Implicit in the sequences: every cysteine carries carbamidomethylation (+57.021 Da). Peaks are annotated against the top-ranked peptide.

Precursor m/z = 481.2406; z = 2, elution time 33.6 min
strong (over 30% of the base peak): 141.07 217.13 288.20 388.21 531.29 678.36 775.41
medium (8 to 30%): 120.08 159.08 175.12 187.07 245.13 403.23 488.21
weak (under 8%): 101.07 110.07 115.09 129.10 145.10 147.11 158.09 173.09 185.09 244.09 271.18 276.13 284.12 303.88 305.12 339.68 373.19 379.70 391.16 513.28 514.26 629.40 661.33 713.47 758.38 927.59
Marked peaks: 175.12 = y1 +R, 288.20 = y2 +L, 403.23 = y3 +D, 531.29 = y4 +Q, 678.36 = y5 +F, 339.68 = y5++, 775.41 = y6 +P, 388.21 = y6++, 187.07 = b2 +AD, 284.12 = b3 +P, 158.09 = y1-NH3, 271.18 = y2-NH3, 513.28 = y4-H2O, 514.26 = y4-NH3, 661.33 = y5-NH3, 758.38 = y6-NH3, 379.70 = y6-NH3++, 159.08 = a2, 217.13 = PF-CO internal, 244.09 = QD internal, 245.13 = PF internal, 276.13 = FQ internal, 373.19 = PFQ internal, 391.16 = FQD internal, 488.21 = DPFQ internal, 101.07 = immonium Q, 120.08 = immonium F
Peptide matches:
  ADPFQDLR, firm
Modifications: none; Explained intensity: 90%; Protein match: Gamma-sarcoglycan (SGCG, Q13326); Location: 186-193; Organism: Homo sapiens; Precursor neutral mass: 960.467 Da; Order taken from the database: A1-D2

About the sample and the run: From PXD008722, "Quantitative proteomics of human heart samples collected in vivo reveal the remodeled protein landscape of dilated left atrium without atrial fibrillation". Species of origin: Homo sapiens. Recorded for this sample: material: right atrium biopsy; clinical group: mitral valve regurgitation; fraction: 11. The digestion used trypsin. The instrument was Q Exactive, and the fragmentation method was HCD.